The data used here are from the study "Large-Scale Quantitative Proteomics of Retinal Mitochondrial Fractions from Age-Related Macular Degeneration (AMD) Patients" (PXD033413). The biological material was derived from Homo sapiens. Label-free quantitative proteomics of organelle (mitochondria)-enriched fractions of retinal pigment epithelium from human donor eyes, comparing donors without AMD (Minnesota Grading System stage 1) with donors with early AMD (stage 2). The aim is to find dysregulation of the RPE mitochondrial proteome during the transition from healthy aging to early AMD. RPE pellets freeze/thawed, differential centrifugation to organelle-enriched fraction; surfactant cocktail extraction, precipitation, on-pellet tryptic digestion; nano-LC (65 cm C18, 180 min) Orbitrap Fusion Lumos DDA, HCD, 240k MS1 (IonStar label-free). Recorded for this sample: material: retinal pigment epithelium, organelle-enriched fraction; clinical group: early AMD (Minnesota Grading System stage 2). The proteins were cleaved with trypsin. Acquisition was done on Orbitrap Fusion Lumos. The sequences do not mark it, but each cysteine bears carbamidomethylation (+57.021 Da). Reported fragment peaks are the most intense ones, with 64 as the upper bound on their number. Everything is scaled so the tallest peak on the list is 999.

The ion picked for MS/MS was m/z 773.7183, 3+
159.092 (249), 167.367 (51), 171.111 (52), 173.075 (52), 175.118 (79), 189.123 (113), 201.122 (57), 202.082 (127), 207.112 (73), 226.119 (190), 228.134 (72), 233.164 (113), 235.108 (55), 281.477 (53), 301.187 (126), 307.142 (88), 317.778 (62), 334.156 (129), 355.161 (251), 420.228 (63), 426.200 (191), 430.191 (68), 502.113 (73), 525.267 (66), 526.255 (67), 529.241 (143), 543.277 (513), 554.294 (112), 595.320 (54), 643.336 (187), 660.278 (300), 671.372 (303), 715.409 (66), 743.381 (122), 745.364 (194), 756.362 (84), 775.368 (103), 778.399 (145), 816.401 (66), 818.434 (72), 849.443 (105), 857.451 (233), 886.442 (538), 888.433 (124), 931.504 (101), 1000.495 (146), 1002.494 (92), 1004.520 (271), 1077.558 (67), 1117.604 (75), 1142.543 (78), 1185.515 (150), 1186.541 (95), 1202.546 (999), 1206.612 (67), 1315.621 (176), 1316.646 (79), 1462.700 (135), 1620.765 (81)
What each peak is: {"b_10": 1202.546, "b_7": 886.442, "y_5": 543.277, "y_6": 671.372, "b_5": 660.278, "y_8": 1004.520, "internal-PQE": 355.161, "imm(W)": 159.092, "y_7": 857.451, "internal-PQEA": 426.200, "internal-PQ": 226.119, "b_11": 1315.621, "b_10-NH3": 1185.515, "b_8": 1000.495, "b_4": 529.241, "b_12": 1462.700, "internal-FW": 334.156, "internal-NS": 202.082, "y_2": 189.123, "y_9": 1117.604, "internal-LN": 228.134, "internal-LNSD": 430.191, "y_5-NH3": 526.255, "y_5-H2O": 525.267, "y_7-H2O^2+": 420.228, "y_2-H2O": 171.111}
Candidate: NREEMLLNSDIFWKPQEAV
How sure: near certain
Mods: none
Theoretical neutral mass: 2318.1365 Da
Intensity explained: 65%
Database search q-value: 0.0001
Protein match: 2-hydroxyacyl-CoA lyase 2 (ILVBL, A1L0T0)
Neutral mass: 2318.133 Da